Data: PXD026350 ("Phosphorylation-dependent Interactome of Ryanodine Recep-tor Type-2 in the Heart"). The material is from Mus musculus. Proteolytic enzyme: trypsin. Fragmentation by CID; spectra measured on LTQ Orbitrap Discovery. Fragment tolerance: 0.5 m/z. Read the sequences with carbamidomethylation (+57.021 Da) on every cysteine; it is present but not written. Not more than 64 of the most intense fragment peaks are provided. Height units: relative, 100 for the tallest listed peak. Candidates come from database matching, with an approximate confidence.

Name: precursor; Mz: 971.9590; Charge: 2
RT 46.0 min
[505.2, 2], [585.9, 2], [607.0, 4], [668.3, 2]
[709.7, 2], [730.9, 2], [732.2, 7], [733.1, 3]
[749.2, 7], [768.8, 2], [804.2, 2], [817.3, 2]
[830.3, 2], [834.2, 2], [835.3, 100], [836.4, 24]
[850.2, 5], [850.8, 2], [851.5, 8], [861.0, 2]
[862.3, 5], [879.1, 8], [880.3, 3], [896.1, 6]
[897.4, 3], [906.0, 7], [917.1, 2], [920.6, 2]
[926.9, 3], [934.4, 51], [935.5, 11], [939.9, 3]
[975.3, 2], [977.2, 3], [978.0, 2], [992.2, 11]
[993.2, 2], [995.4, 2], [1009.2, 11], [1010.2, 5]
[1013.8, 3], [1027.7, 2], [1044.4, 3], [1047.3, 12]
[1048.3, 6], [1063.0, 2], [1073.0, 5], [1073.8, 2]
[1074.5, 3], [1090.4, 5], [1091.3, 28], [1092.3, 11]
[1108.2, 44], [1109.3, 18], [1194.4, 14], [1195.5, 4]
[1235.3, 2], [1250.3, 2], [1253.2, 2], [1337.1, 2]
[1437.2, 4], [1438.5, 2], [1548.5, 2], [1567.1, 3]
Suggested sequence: LMM[+15.9949]NNEFIVPMTEETK
Assignment confidence: 80%
Alternatives: LM[+15.9949]MNNEFIVPMTEETK 20%
Ions assigned under the best match:
* 607.0 = y_5+
* 835.3 = y_7+
* 934.4 = y_8+
* 1047.3 = y_9+
* 1194.4 = y_10+
* 749.2 = b_6+
* 896.1 = b_7+
* 1009.2 = b_8+
* 1108.2 = b_9+
* 817.3 = y_7-H2O+
* 917.1 = y_8-NH3+
* 732.2 = b_6-NH3+
* 879.1 = b_7-NH3+
* 992.2 = b_8-NH3+
* 1090.4 = b_9-H2O+
* 1091.3 = b_9-NH3+
* 1548.5 = b_13-H2O+
* 733.1 = b_6-NH3+ isotope
* 836.4 = y_7+ isotope
* 935.5 = y_8+ isotope
* 993.2 = b_8-NH3+ isotope
* 1010.2 = b_8+ isotope
* 1048.3 = y_9+ isotope
* 1092.3 = b_9-NH3+ isotope
* 1109.3 = b_9+ isotope
* 1195.5 = y_10+ isotope